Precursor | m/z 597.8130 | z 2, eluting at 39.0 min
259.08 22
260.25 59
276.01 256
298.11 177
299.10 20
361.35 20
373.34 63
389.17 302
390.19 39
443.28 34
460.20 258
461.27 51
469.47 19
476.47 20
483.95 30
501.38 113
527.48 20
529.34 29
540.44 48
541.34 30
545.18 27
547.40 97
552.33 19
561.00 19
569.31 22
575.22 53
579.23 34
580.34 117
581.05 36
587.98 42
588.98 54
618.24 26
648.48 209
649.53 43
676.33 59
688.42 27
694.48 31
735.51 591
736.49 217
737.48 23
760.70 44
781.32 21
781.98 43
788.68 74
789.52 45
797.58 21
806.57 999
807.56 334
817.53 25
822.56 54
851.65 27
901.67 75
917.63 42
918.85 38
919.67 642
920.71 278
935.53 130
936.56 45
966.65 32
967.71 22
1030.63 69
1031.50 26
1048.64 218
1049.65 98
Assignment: DC(+57.02)LASFQILK
Reliability: very strong
Other possibilities: nothing close
Molecular formula: C53H87N13O16S; Monoisotopic mass: 1193.6114 Da; Matched intensity: 80%; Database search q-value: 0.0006; Protein: Phenylalanine--tRNA ligase beta subunit (pheT, Q6MT18); Measured neutral mass: 1193.611 Da; Specificity: one end was not made by the enzyme; Residues the ladder does not order: none
Explained peaks: 806.57 = y7 | 919.67 = y8 | 735.51 = y6 | 807.56 = y7 isotope | 389.17 = b3 | 920.71 = y8 isotope | 460.20 = b4 | 276.01 = b2 | 1048.64 = b9 | 736.49 = y6 isotope | 648.48 = y5 | 935.53 = b8 | 501.38 = y4 | 1049.65 = b9 isotope | 547.40 = b5 | 901.67 = y8-H2O | 1030.63 = b9-H2O | 373.34 = y3 | 676.33 = b6-H2O | 260.25 = y2 | 822.56 = b7 | 461.27 = b4 isotope | 540.44 = y9++ | 936.56 = b8 isotope | 649.53 = y5 isotope | 390.19 = b3 isotope | 694.48 = b6 | 529.34 = b5-H2O

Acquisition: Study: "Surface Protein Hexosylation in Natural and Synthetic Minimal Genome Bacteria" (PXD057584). Species listed for the study: Mycoplasmoides genitalium G37 and Mycoplasma mycoides subsp. capri str. GM12. Experimental condition: strain: JCVI-Syn3A; material: membrane-enriched cell fraction; genotype: synthetic minimal genome; medium: SP4 medium with 3 mg/mL maltose; time: stationary phase; extract: trypsin/Lys-C digest, C18 cleanup. Proteins were digested with trypsin. The data come from LTQ Orbitrap Velos Pro. Fragment masses are of low resolution, good to about 0.5 m/z.